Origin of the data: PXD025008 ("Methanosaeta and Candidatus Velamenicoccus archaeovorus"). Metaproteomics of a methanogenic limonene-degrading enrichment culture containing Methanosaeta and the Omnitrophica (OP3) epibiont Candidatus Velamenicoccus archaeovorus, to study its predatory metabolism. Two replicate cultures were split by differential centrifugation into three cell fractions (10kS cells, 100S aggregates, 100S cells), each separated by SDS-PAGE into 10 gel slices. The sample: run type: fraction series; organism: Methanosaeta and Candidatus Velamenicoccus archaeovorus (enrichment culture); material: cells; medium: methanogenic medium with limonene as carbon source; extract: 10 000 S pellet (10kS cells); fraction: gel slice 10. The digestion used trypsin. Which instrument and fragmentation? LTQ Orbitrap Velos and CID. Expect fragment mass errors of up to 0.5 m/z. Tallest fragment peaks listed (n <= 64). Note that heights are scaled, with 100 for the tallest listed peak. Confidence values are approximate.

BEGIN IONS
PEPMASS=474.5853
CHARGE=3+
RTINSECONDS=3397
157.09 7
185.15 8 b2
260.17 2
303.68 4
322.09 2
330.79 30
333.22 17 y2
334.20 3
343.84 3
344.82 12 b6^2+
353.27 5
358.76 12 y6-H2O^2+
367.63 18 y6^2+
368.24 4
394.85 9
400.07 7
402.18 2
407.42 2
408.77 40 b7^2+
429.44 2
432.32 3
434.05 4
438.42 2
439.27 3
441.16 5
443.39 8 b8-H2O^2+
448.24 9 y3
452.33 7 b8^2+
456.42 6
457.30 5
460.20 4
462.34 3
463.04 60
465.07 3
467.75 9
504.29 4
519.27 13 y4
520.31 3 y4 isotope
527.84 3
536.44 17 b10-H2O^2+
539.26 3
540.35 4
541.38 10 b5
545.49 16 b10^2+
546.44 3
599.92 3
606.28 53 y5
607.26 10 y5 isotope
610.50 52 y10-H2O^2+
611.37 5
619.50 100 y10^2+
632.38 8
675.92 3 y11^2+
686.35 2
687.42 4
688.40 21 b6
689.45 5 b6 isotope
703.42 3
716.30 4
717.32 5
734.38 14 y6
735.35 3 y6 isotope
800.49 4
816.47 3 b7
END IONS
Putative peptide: AIKDLFQSADWK 0.99
Modified residues: none
Formula: C66H100N16O19
Theoretical neutral mass: 1420.7351 Da
Observed mass: 1420.734 Da
Residues whose order the peaks leave open: K3-L5, W11-K12